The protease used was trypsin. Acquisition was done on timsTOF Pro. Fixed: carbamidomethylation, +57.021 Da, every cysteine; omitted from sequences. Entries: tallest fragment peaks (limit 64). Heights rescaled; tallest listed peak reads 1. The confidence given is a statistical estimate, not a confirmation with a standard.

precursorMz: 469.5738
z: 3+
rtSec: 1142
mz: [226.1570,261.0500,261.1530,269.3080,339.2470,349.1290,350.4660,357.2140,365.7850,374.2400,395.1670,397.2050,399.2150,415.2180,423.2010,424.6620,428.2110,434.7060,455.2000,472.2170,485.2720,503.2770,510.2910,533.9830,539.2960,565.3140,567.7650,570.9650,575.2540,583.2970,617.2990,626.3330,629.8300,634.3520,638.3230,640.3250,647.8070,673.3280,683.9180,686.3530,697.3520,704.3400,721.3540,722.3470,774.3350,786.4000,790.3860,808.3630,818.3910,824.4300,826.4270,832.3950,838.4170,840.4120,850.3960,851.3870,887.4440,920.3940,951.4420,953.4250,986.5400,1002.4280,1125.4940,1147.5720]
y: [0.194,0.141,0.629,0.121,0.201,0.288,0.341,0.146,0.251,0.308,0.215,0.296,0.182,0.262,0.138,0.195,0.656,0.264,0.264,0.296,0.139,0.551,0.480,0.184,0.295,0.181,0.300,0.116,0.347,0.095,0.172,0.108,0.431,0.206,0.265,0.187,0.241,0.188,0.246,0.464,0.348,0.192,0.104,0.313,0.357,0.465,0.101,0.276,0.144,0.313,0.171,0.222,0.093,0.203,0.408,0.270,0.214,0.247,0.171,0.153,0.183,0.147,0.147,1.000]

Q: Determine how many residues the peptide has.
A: Residues: 12.

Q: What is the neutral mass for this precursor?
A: Taking the proton mass 1.00728 off the m/z and then multiplying by 3 gives 1405.700 Da.

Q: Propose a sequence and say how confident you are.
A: MKPVTEM[Oxidation]AEINK
Reliability: 99%

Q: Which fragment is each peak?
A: y2+ 261.15 | y3-NH3+ 357.21 | y3+ 374.24 | int. AEIN 428.21 | y4-H2O+ 485.27 | y4+ 503.28 | b5-H2O+ 539.30 | y11-NH3++ 629.83 | y11++ 638.32 | b6+ 686.35 | y6+ 721.35 | y7-CH4SO+ 786.40 | y7-H2O+ 832.40 | y7+ 850.40 | y8-CH4SO+ 887.44 | y8+ 951.44 | y10+ 1147.57

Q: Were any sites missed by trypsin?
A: Zero.

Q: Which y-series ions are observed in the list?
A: y2, y3, y4, y6, y7, y8, y10 and y11.